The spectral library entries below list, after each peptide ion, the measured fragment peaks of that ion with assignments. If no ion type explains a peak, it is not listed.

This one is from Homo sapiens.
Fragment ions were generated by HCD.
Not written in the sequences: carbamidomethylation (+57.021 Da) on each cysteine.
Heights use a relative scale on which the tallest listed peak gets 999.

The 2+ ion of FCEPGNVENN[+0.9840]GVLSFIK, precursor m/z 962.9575
<pre>
  {147.113, 176} y(1)+
  {260.195, 117} y(2)+
  {269.125, 144} int PGN
  {290.081, 158} int CE
  {308.106, 452} b(2)+
  {407.265, 52} y(3)+
  {437.149, 304} b(3)+
  {494.297, 258} y(4)+
  {607.379, 180} y(5)+
  {611.274, 49} int PGNVEN
  {688.235, 59} b(6)-NH3+
  {736.380, 62} y(14)-NH3++
  {744.887, 999} y(14)++
  {763.467, 458} y(7)+
  {787.308, 48} b(7)-NH3+
  {804.332, 72} b(7)+
  {878.493, 242} y(8)+
  {992.544, 375} y(9)+
  {1103.572, 142} y(10)-H2O+
  {1121.583, 663} y(10)+
  {1220.656, 231} y(11)+
  {1334.699, 64} y(12)+
  {1391.724, 169} y(13)+
  {1488.775, 891} y(14)+
  {1617.797, 60} y(15)+
</pre>
How sure: confident, 99%

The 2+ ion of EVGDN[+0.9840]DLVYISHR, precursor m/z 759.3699
<pre>
  {175.121, 173} y(1)+
  {201.124, 262} a(2)+
  {211.108, 79} b(2)-H2O+
  {229.119, 59} b(2)+
  {312.181, 66} y(2)+
  {383.158, 64} b(4)-H2O+
  {399.212, 677} y(3)+
  {403.108, 72} int GDN[+0.9840]D
  {512.296, 507} y(4)+
  {613.209, 354} b(6)-H2O+
  {675.360, 999} y(5)+
  {694.849, 82} y(12)++
  {726.299, 250} b(7)-H2O+
  {774.427, 599} y(6)+
  {825.371, 106} b(8)-H2O+
  {887.501, 122} y(7)+
  {1102.487, 101} b(10)-NH3+
  {1289.625, 177} y(11)+
</pre>
How sure: confident, 99%

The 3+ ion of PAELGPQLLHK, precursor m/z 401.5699
<pre>
  {110.072, 607} Imm-H
  {127.087, 132} int GP-CO
  {129.103, 255} y(1)-H2O+
  {130.087, 182} y(1)-NH3+
  {141.103, 442} a(2)+
  {147.113, 298} y(1)+
  {155.082, 161} int GP
  {169.098, 436} b(2)+
  {173.093, 153} int AE-CO
  {201.087, 304} int AE
  {215.140, 197} int EL-CO
  {226.119, 327} int PQ
  {243.136, 116} int EL
  {251.152, 471} int LH
  {266.162, 482} y(2)-H2O+
  {284.173, 827} y(2)+
  {298.141, 741} b(3)+
  {339.204, 157} int PQL
  {364.236, 312} int LLH
  {368.231, 284} y(6)++
  {396.226, 162} int LGPQ
  {396.742, 232} y(7)++
  {397.257, 498} y(3)+
  {411.226, 270} b(4)+
  {440.253, 300} a(5)+
  {450.236, 328} b(5)-H2O+
  {453.284, 175} y(8)++
  {468.246, 999} b(5)+
  {510.343, 659} y(4)+
  {553.327, 121} y(10)++
  {565.305, 107} b(6)+
  {621.375, 694} y(5)-NH3+
  {638.401, 245} y(5)+
  {693.360, 143} b(7)+
  {735.449, 175} y(6)+
  {792.473, 444} y(7)+
  {905.563, 128} y(8)+
</pre>
How sure: confident, 99%

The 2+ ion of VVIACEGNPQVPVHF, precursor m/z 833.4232
<pre>
  {120.081, 109} Imm-F
  {133.043, 98} Imm-C(cam)
  {157.134, 47} int IA-CO
  {171.149, 391} a(2)+
  {185.129, 48} int IA
  {185.165, 55} int VI-CO
  {199.144, 572} b(2)+
  {213.160, 46} int VI
  {226.119, 99} int PQ
  {232.076, 82} int AC
  {284.196, 58} int VIA
  {290.081, 86} int CE
  {303.145, 470} y(2)+
  {312.228, 232} b(3)+
  {325.186, 94} int PQV
  {334.187, 134} int PVH
  {345.158, 66} int IAC
  {347.100, 48} int CEG
  {361.118, 42} int ACE
  {383.267, 87} b(4)+
  {461.143, 85} int CEGN
  {481.258, 64} y(4)-H2O+
  {499.267, 999} y(4)+
  {521.312, 50} int PQVPV
  {598.335, 174} y(5)+
  {658.369, 68} int PQVPVH
  {823.446, 612} y(7)+
  {843.407, 47} b(8)+
  {937.493, 74} y(8)+
  {994.511, 208} y(9)+
  {1123.553, 143} y(10)+
  {1283.589, 208} y(11)+
  {1354.623, 264} y(12)+
  {1467.706, 107} y(13)+
</pre>
How sure: confident, 99%

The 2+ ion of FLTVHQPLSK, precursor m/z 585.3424
<pre>
  {110.073, 228} Imm-H
  {120.082, 780} Imm-F
  {129.103, 264} y(1)-H2O+
  {130.088, 144} y(1)-NH3+
  {147.114, 152} y(1)+
  {173.130, 149} int TV-CO
  {197.130, 48} int LT-H2O
  {201.126, 35} int TV
  {215.140, 60} int LT
  {216.137, 58} y(2)-H2O+
  {233.166, 999} a(2)+
  {234.147, 350} y(2)+
  {237.137, 52} int VH
  {261.161, 257} b(2)+
  {266.126, 238} int HQ
  {338.183, 67} int TVH
  {344.199, 301} b(3)-H2O+
  {347.233, 38} y(3)+
  {355.206, 206} y(6)++
  {362.208, 164} b(3)+
  {365.196, 63} int VHQ
  {444.284, 692} y(4)+
  {466.244, 150} int TVHQ
  {476.267, 40} int HQPL
  {554.338, 190} y(5)-H2O+
  {555.320, 223} y(5)-NH3+
  {572.340, 93} y(5)+
  {691.383, 54} y(6)-H2O+
  {708.379, 54} b(6)-H2O+
  {709.403, 470} y(6)+
  {726.395, 66} b(6)+
  {808.470, 79} y(7)+
  {909.520, 429} y(8)+
</pre>
How sure: confident, 99%